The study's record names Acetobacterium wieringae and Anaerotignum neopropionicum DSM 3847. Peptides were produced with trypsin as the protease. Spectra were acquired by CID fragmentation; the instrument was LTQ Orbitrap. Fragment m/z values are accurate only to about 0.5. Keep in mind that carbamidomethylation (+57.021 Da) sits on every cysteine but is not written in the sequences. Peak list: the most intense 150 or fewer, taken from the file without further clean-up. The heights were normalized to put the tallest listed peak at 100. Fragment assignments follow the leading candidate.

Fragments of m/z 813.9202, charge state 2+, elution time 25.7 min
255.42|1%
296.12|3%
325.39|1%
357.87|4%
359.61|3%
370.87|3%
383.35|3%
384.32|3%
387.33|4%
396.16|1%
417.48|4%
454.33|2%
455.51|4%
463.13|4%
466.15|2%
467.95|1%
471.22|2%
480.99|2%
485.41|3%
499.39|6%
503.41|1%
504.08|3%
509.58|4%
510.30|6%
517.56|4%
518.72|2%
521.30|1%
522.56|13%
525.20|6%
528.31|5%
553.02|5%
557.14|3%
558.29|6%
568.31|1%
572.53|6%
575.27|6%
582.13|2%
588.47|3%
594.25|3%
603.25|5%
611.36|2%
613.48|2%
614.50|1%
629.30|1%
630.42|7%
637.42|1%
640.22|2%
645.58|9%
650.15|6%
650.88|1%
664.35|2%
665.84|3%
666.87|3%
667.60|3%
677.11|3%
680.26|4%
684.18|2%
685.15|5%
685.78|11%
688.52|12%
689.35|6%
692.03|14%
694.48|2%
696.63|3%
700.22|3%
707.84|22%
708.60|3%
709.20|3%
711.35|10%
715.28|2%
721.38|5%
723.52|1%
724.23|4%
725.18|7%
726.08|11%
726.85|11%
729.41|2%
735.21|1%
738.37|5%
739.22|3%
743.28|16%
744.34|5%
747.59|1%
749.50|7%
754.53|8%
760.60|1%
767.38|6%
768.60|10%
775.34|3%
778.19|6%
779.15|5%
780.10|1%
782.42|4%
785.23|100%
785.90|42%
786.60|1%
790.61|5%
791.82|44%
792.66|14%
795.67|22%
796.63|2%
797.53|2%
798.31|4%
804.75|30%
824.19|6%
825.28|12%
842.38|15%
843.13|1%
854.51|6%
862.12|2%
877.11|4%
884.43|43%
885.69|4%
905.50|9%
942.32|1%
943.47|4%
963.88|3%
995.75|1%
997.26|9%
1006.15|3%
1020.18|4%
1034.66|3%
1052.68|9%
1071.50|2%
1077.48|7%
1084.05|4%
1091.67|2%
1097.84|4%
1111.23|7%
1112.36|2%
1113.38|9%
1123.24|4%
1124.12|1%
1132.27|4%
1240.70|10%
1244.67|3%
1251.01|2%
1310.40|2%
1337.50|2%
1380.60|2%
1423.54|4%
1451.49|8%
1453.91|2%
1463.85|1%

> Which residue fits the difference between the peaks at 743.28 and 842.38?
The peaks are 99.10 apart, matching valine (V) with residue mass 99.07.

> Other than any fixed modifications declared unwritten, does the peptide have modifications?
No.

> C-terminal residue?
That is lysine (K).

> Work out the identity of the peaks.
y4 504.08, y5 +A 575.27, y6 +L 688.52, y7 +P 785.23, y8 +V 884.43, y9 +I 997.26, y11 +EN 1240.70, b7 743.28, b8 +V 842.38, b10 +PL 1052.68, y5-NH3 558.29, y7-H2O 767.38, b8-NH3 825.28, prec-H2O++ 804.75, y6 M+1 689.35, b7 M+1 744.34

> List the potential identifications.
{"LSDAENIVPLANNEK": "high, 99%"}

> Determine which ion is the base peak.
m/z 785.23, ion y7, the last 7 residues (PLANNEK), charge 1+.

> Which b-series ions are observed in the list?
b7, b8 and b10.

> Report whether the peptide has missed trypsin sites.
There are none.